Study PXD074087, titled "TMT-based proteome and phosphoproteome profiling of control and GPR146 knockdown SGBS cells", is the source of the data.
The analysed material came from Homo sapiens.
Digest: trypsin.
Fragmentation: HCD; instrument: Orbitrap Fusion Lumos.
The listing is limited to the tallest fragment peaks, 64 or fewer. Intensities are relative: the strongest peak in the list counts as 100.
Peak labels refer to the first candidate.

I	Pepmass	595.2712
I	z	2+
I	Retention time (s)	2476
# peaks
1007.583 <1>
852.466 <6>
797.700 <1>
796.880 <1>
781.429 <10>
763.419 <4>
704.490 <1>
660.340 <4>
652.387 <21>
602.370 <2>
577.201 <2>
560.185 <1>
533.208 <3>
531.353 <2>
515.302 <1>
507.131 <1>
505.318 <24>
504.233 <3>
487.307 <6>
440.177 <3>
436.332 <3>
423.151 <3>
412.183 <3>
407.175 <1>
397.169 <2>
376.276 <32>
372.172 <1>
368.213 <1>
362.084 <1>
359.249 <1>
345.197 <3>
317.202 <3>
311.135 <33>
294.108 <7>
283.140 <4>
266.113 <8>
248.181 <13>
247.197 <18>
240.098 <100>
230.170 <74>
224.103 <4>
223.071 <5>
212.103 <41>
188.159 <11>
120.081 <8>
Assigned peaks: y1 376.276 | y2 505.318 | y3 652.387 | y4 781.429 | y5 852.466 | y1-NH3 359.249 | y2-H2O 487.307 | y4-H2O 763.419 | b2-H3PO4 240.098 | b3-H3PO4 311.135 | b4-H3PO4 440.177 | imm. F 120.081 | tag ion 230.170
Best hit: [+42.0106]-S[+79.9663]QAEFEK[+229.1629] (confidence 99%)
PTMs: acetylation on the N-terminus, phosphorylation on S1 and a TMT 6/10/11-plex tag on K7; Formula: C46[13C]4H78N10[15N]O20P; Calculated mass: 1188.5267 Da; Precursor error: +1.0 ppm; Matched intensity: 67%; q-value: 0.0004; Protein match: Acyl-CoA-binding protein (DBI, P07108); Residues: 2-8; Measured neutral mass: 1188.528 Da